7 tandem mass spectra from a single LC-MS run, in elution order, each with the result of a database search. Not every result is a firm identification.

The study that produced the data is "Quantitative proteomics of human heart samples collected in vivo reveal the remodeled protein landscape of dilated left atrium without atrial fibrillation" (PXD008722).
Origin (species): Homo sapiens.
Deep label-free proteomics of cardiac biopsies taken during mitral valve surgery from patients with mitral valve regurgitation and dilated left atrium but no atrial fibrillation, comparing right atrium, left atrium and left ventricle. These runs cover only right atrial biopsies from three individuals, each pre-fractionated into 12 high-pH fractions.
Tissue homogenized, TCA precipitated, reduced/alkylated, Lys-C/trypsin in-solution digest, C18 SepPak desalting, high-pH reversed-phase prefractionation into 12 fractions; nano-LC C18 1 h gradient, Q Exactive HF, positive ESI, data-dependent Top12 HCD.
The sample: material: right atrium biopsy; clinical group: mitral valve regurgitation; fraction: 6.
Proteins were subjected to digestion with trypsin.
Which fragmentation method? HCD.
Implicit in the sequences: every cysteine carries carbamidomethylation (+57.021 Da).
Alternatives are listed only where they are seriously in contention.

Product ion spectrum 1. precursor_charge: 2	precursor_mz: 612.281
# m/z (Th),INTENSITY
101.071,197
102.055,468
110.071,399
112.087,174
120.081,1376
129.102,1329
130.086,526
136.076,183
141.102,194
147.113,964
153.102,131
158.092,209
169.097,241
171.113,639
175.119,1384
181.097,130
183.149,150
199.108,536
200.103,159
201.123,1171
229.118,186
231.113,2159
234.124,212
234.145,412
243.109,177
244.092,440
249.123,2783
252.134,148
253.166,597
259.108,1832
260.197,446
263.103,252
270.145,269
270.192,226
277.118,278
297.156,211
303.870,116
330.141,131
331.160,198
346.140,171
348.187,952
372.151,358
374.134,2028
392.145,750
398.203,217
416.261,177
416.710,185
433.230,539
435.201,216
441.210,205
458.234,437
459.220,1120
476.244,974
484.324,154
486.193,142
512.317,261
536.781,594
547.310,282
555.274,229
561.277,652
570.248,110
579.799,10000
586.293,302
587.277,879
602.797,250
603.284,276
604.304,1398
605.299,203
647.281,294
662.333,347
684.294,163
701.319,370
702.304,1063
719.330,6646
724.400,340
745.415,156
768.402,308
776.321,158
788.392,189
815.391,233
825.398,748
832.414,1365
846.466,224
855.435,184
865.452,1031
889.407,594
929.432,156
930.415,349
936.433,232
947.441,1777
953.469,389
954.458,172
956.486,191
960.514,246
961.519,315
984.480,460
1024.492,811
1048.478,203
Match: EFDIN(deam)QQNSK
Probability: 0.98
Matched peaks:
* 147.113 = y1
* 234.145 = y2
* 348.187 = y3
* 476.244 = y4
* 604.304 = y5
* 719.330 = y6
* 832.414 = y7
* 416.710 = y7^2+
* 947.441 = y8
* 277.118 = b2
* 392.145 = b3
* 129.102 = y1-H2O
* 130.086 = y1-NH3
* 331.160 = y3-NH3
* 458.234 = y4-H2O
* 459.220 = y4-NH3
* 586.293 = y5-H2O
* 587.277 = y5-NH3
* 701.319 = y6-H2O
* 702.304 = y6-NH3
* 815.391 = y7-NH3
* 929.432 = y8-H2O
* 930.415 = y8-NH3
* 259.108 = b2-H2O
* 374.134 = b3-H2O
* 102.055 = a1
* 249.123 = a2
* 201.123 = int. DI-CO
* 229.118 = int. DI
* 243.109 = int. QN
* 244.092 = int. N(deam)Q
* 263.103 = int. FD
* 330.141 = int. QNS
* 372.151 = int. N(deam)QQ
* 486.193 = int. N(deam)QQN
* 101.071 = imm(Q)
* 120.081 = imm(F)

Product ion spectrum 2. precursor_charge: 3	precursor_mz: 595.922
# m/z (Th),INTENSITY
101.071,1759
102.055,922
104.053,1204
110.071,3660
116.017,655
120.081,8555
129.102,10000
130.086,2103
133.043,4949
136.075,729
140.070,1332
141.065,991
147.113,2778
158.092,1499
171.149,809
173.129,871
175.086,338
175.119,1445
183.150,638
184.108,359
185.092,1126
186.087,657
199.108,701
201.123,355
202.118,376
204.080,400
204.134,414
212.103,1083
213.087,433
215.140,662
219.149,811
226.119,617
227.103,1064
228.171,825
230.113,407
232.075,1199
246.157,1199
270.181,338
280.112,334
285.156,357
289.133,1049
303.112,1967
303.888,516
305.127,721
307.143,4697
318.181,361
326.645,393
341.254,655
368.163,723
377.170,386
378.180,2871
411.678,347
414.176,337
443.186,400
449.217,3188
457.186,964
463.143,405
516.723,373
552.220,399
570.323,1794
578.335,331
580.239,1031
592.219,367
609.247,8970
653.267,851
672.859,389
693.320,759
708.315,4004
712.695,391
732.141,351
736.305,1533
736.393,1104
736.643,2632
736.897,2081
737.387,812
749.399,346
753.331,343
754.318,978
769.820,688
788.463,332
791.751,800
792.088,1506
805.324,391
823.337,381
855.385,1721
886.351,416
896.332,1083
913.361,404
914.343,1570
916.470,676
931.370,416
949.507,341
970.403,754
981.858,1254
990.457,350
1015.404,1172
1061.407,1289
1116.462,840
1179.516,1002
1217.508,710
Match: QTW(ox)HTTCFVCAACK
Probability: 0.75
Matched peaks:
* 147.113 = y1
* 307.143 = y2
* 378.180 = y3
* 449.217 = y4
* 609.247 = y5
* 305.127 = y5^2+
* 708.315 = y6
* 855.385 = y7
* 1116.462 = y9
* 1217.508 = y10
* 230.113 = b2
* 931.370 = b7
* 129.102 = y1-H2O
* 130.086 = y1-NH3
* 289.133 = y2-H2O
* 592.219 = y5-NH3
* 769.820 = y12-H2O^2+
* 212.103 = b2-H2O
* 213.087 = b2-NH3
* 414.176 = b3-H2O
* 552.220 = b4-NH3
* 653.267 = b5-NH3
* 326.645 = b5-H2O^2+
* 753.331 = b6-H2O
* 754.318 = b6-NH3
* 377.170 = b6-H2O^2+
* 913.361 = b7-H2O
* 914.343 = b7-NH3
* 457.186 = b7-H2O^2+
* 1061.407 = b8-NH3
* 101.071 = a1
* 202.118 = a2
* 204.080 = int. CA-CO
* 232.075 = int. CA
* 303.112 = int. CAA
* 463.143 = int. CAAC
* 110.071 = imm(H)
* 120.081 = imm(F)
* 133.043 = imm(C(cam))

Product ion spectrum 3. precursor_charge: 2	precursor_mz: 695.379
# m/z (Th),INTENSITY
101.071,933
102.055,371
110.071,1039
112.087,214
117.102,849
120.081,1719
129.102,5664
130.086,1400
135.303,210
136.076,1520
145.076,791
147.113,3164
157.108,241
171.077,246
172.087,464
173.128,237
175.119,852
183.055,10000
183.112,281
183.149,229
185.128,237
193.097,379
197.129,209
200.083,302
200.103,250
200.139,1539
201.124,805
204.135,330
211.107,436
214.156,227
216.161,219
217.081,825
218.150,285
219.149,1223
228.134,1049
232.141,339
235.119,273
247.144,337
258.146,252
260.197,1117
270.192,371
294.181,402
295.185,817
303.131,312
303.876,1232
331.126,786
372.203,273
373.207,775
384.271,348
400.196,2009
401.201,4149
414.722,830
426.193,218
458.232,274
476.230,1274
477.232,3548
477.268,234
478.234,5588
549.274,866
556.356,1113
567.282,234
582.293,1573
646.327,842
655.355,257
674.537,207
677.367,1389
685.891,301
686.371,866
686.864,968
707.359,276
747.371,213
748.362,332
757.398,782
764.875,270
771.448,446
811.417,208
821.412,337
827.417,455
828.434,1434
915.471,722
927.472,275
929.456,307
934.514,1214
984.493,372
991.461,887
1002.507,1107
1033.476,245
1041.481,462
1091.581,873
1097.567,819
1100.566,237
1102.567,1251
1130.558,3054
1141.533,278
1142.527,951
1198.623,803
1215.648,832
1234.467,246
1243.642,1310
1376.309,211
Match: RIPW(diox)TAASSQLK
Probability: 0.85
Matched peaks:
* 147.113 = y1
* 260.197 = y2
* 270.192 = b2
* 757.398 = b6
* 828.434 = b7
* 414.722 = b7^2+
* 915.471 = b8
* 458.232 = b8^2+
* 1002.507 = b9
* 1130.558 = b10
* 1243.642 = b11
* 129.102 = y1-H2O
* 130.086 = y1-NH3
* 984.493 = b9-H2O
* 1102.567 = a10
* 1215.648 = a11
* 686.864 = prec-NH3^2+
* 303.131 = int. SSQ
* 101.071 = imm(Q)
* 112.087 = imm(R-NH3)

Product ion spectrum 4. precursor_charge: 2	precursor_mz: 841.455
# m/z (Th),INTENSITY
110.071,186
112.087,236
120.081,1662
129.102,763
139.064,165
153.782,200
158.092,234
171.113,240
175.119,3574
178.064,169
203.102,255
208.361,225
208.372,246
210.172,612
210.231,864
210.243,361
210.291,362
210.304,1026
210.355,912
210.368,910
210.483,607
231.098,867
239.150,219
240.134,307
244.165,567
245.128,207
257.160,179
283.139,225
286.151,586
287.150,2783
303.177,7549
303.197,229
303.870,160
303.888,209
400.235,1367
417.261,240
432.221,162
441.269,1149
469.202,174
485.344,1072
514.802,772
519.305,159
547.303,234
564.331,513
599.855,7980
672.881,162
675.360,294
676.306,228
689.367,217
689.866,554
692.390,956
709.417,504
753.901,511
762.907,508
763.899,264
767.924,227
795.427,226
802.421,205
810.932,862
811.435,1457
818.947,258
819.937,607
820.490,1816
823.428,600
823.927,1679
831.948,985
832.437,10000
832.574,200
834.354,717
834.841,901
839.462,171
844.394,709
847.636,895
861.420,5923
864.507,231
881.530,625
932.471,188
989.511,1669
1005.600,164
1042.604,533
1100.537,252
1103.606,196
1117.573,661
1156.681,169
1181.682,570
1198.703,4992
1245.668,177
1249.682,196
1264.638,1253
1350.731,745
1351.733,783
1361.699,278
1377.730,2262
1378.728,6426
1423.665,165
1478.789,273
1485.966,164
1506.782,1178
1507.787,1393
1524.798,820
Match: FRLFQKPANFEQR at M+1
Probability: 0.99
Matched peaks:
* 175.119 = y1
* 303.177 = y2
* 432.221 = y3
* 861.420 = y7
* 989.511 = y8
* 1117.573 = y9
* 1264.638 = y10
* 1377.730 = y11
* 689.367 = y11^2+
* 417.261 = b3
* 564.331 = b4
* 692.390 = b5
* 820.490 = b6
* 1249.682 = b10
* 1378.728 = b11
* 689.866 = b11^2+
* 1506.782 = b12
* 753.901 = b12^2+
* 158.092 = y1-NH3
* 286.151 = y2-NH3
* 676.306 = y5-NH3
* 844.394 = y7-NH3
* 1100.537 = y9-NH3
* 287.150 = b2-NH3
* 400.235 = b3-NH3
* 547.303 = b4-NH3
* 675.360 = b5-NH3
* 1361.699 = b11-NH3
* 1350.731 = a11
* 1478.789 = a12
* 831.948 = prec-H2O^2+
* 832.437 = prec-NH3^2+
* 257.160 = int. QK
* 283.139 = int. PAN
* 112.087 = imm(R-NH3)
* 120.081 = imm(F)
* 1351.733 = a11 M+1
* 1507.787 = b12 M+1

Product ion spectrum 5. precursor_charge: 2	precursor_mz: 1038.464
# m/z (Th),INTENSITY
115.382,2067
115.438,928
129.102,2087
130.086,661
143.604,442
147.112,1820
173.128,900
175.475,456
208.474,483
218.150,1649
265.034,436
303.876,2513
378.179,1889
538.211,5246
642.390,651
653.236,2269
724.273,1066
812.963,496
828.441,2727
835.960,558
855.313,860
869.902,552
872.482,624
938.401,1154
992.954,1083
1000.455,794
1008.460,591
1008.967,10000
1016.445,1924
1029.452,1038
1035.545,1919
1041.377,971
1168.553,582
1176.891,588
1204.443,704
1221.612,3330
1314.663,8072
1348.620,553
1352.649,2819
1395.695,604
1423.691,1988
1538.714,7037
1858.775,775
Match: TVATLRETYGEMADCCAK
Probability: 0.99
Matched peaks:
* 147.112 = y1
* 218.150 = y2
* 378.179 = y3
* 538.211 = y4
* 653.236 = y5
* 724.273 = y6
* 855.313 = y7
* 1041.377 = y9
* 1204.443 = y10
* 938.401 = y16^2+
* 642.390 = b6
* 872.482 = b8
* 1035.545 = b9
* 1221.612 = b11
* 1352.649 = b12
* 1423.691 = b13
* 1538.714 = b14
* 1858.775 = b16
* 129.102 = y1-H2O
* 130.086 = y1-NH3
* 173.128 = a2
* 1395.695 = a13
* 1029.452 = prec-H2O^2+

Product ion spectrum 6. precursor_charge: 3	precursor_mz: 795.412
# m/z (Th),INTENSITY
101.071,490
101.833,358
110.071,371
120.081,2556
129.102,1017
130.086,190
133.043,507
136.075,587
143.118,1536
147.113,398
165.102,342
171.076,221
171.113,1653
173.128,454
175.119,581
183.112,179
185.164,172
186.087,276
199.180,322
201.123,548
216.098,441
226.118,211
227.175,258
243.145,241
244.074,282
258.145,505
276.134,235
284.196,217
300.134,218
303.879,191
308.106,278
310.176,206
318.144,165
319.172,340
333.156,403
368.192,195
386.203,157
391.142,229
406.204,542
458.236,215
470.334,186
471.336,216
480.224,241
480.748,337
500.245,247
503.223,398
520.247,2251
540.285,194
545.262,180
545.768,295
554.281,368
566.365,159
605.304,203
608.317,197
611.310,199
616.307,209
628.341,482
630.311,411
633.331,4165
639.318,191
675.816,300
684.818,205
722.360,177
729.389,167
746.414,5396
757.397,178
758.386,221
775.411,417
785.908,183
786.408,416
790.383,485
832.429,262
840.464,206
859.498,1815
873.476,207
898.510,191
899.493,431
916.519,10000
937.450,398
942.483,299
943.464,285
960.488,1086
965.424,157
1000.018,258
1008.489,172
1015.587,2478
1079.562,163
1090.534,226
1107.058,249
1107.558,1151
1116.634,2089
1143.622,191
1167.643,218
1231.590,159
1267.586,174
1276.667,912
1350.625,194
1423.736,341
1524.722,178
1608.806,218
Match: VASQNKFGQFCTVGILINSGSR at M+1
Probability: 0.99
Matched peaks:
* 175.119 = y1
* 319.172 = y3
* 406.204 = y4
* 520.247 = y5
* 633.331 = y6
* 746.414 = y7
* 859.498 = y8
* 916.519 = y9
* 1015.587 = y10
* 1116.634 = y11
* 1276.667 = y12
* 1423.736 = y13
* 1608.806 = y15
* 942.483 = y17^2+
* 1107.058 = y20^2+
* 171.113 = b2
* 258.145 = b3
* 386.203 = b4
* 500.245 = b5
* 628.341 = b6
* 775.411 = b7
* 832.429 = b8
* 960.488 = b9
* 480.748 = b9^2+
* 1107.558 = b10
* 554.281 = b10^2+
* 1267.586 = b11
* 684.818 = b12^2+
* 1524.722 = b14
* 503.223 = y5-NH3
* 616.307 = y6-NH3
* 729.389 = y7-NH3
* 898.510 = y9-H2O
* 899.493 = y9-NH3
* 368.192 = b4-H2O
* 611.310 = b6-NH3
* 757.397 = b7-H2O
* 758.386 = b7-NH3
* 943.464 = b9-NH3
* 1090.534 = b10-NH3
* 545.768 = b10-NH3^2+
* 1350.625 = b12-H2O
* 675.816 = b12-H2O^2+
* 143.118 = a2
* 1079.562 = a10
* 173.128 = int. TV-CO
* 183.112 = int. TV-H2O
* 186.087 = int. GQ
* 199.180 = int. IL-CO
* 201.123 = int. TV
* 216.098 = int. SQ
* 227.175 = int. IL
* 243.145 = int. NK
* 276.134 = int. QF
* 284.196 = int. GIL
* 308.106 = int. FC
* 333.156 = int. FGQ
* 458.236 = int. SQNK
* 480.224 = int. FGQF
* 101.071 = imm(Q)
* 120.081 = imm(F)
* 133.043 = imm(C(cam))

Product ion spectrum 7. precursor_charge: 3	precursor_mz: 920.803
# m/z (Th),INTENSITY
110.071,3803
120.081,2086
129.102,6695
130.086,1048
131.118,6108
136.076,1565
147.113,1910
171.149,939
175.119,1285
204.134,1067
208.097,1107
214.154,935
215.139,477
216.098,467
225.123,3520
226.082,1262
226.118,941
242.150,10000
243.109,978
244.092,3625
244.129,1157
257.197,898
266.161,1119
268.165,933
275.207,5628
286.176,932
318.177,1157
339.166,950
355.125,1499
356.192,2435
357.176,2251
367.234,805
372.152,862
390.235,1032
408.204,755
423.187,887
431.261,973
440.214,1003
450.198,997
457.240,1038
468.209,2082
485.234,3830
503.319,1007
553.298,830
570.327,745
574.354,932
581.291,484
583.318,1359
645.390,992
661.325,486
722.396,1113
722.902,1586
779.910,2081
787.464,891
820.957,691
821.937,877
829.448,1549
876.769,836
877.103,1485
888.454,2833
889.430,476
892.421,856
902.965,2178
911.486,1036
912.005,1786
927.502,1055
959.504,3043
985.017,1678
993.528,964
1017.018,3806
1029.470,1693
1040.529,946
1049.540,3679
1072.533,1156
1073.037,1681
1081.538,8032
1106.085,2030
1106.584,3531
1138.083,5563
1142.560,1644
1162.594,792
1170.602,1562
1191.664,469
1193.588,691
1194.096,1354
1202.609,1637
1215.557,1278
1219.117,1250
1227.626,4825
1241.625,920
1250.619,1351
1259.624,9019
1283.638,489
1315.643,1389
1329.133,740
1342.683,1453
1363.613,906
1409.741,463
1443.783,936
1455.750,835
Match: LQNEIEDLM(ox)VDVERSNAAAAALDKK at M+1
Probability: 0.99
Matched peaks:
* 147.113 = y1
* 275.207 = y2
* 390.235 = y3
* 503.319 = y4
* 574.354 = y5
* 645.390 = y6
* 787.464 = y8
* 1443.783 = y14
* 722.396 = y14^2+
* 779.910 = y15^2+
* 829.448 = y16^2+
* 902.965 = y17^2+
* 959.504 = y18^2+
* 1017.018 = y19^2+
* 1081.538 = y20^2+
* 1138.083 = y21^2+
* 1202.609 = y22^2+
* 1259.624 = y23^2+
* 242.150 = b2
* 356.192 = b3
* 485.234 = b4
* 129.102 = y1-H2O
* 130.086 = y1-NH3
* 257.197 = y2-H2O
* 927.502 = y18-CH4SO^2+
* 985.017 = y19-CH4SO^2+
* 1049.540 = y20-CH4SO^2+
* 1072.533 = y20-H2O^2+
* 1073.037 = y20-NH3^2+
* 1106.085 = y21-CH4SO^2+
* 1170.602 = y22-CH4SO^2+
* 1193.588 = y22-H2O^2+
* 1194.096 = y22-NH3^2+
* 1227.626 = y23-CH4SO^2+
* 1250.619 = y23-H2O^2+
* 225.123 = b2-NH3
* 339.166 = b3-NH3
* 468.209 = b4-NH3
* 581.291 = b5-NH3
* 214.154 = a2
* 457.240 = a4
* 216.098 = int. NE-CO
* 226.082 = int. NE-H2O
* 243.109 = int. QN
* 244.092 = int. NE
* 244.129 = int. DK
* 357.176 = int. NEI
* 372.152 = int. QNE
* 722.902 = y14^2+ M+1
* 1106.584 = y21-CH4SO^2+ M+1